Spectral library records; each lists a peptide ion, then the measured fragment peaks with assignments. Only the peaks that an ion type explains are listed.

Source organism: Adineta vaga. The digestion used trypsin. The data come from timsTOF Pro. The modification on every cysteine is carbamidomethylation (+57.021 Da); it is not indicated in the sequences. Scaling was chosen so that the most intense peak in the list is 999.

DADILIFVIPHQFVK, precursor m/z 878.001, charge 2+
235.117 26 PH internal
284.091 18 b3-H2O
300.156 35 ADI internal
302.100 460 b3
342.206 40 DIL internal
360.228 31 IFV internal
363.177 70 PHQ internal
387.188 229 a4
415.183 685 b4
455.285 66 DILI internal
487.327 27 ILIF internal
500.274 173 a5
510.252 73 b5-H2O
512.263 32 HQFV internal
521.307 103 y4
528.267 904 b5
609.315 197 PHQFV internal
614.368 51 y10 2+
614.872 59 y10 2+ isotope
623.336 83 b6-H2O
641.350 516 b6
658.365 54 y5
670.911 32 y11 2+
727.455 32 y12 2+
755.419 999 y6
760.423 47 a7
784.961 23 y13 2+
788.421 248 b7
851.481 39 y7-NH3
868.507 404 y7
869.474 107 precursor-NH3 2+
887.480 136 b8
967.573 381 y8
1000.574 36 b9
1114.642 583 y9
1227.732 204 y10
1340.806 48 y11
Confidence in the match: high, 99%